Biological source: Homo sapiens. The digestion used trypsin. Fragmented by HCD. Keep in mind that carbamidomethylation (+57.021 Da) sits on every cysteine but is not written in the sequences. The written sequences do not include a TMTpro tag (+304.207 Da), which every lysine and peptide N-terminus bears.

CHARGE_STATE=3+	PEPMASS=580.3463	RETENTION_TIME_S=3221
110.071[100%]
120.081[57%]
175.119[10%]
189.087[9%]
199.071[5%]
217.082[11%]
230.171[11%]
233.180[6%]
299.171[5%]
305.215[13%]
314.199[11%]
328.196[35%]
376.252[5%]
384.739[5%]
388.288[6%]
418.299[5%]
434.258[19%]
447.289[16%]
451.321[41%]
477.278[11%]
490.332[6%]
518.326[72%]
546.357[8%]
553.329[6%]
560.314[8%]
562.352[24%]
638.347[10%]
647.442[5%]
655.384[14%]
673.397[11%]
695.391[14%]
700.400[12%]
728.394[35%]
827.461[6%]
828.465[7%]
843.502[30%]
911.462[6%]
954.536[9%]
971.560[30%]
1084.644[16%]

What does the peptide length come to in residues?
Its length is 14 residues.

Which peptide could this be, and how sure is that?
AAAHLQGLIQVASR
How sure: 99%
Other contenders: nothing close

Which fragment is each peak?
175.12 [y1] | 560.31 [y5] | 673.40 [y6] | 843.50 [y8] | 971.56 [y9] | 1084.64 [y10] | 376.25 [b1] | 447.29 [b2] | 518.33 [b3] | 655.38 [b4] | 328.20 [b4(2+)] | 384.74 [b5(2+)] | 477.28 [b7(2+)] | 954.54 [y9-NH3] | 490.33 [a3] | 299.17 [int LQG] | 110.07 [immonium H] | 305.22 [tag ion]

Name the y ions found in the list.
y1, y5, y6, y8, y9 and y10.